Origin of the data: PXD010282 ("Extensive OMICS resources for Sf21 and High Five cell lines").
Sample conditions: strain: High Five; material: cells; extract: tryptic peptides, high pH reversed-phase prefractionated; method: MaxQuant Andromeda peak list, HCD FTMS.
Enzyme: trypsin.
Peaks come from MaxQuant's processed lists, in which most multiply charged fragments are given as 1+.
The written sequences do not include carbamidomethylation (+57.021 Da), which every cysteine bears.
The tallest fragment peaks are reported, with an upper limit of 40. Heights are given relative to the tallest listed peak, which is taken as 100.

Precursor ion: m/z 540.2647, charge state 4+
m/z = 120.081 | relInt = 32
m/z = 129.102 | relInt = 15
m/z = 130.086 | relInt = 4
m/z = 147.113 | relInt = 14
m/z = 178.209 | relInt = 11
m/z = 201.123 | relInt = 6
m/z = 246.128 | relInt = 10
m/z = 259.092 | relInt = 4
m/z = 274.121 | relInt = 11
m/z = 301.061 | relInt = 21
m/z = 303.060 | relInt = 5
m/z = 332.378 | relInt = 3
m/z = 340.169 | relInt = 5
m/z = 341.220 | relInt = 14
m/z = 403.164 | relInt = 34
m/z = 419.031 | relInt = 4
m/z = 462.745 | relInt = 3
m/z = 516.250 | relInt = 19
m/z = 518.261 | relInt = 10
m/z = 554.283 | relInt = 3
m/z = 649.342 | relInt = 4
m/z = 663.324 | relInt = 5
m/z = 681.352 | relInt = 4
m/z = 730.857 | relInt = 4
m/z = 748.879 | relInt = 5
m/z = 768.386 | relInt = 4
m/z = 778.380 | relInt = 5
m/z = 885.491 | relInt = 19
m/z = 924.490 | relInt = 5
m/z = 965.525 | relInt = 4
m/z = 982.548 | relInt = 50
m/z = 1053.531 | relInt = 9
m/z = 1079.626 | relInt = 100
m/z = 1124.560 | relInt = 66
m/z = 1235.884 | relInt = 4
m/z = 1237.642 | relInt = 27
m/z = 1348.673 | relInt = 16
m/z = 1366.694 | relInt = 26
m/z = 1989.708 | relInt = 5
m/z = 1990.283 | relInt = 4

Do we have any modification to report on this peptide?
No.

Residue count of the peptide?
17 amino acid residues.

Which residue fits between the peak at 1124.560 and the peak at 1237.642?
A difference of 113.082 is observed; it matches leucine or isoleucine (L/I), residue mass 113.084.

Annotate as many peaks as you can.
147.113  y1 +K
681.352  y5
924.490  y7 +DK
462.745  y7++
1053.531  y8 +E
1124.560  y9 +A
1237.642  y10 +L
1366.694  y11 +E
274.121  b2 +CL
403.164  b3 +E
516.250  b4 +L
663.324  b5 +F
129.102  y1-H2O
130.086  y1-NH3
518.261  y8-H2O++
1348.673  y11-H2O
246.128  a2
259.092  EE internal
120.081  immonium F

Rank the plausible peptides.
{"CLELFEELAEDKENYKK": 0.99}

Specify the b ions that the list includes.
b2, b3, b4 and b5.

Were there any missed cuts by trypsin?
Missed cleavages: 2; C-terminal to K12 and K16.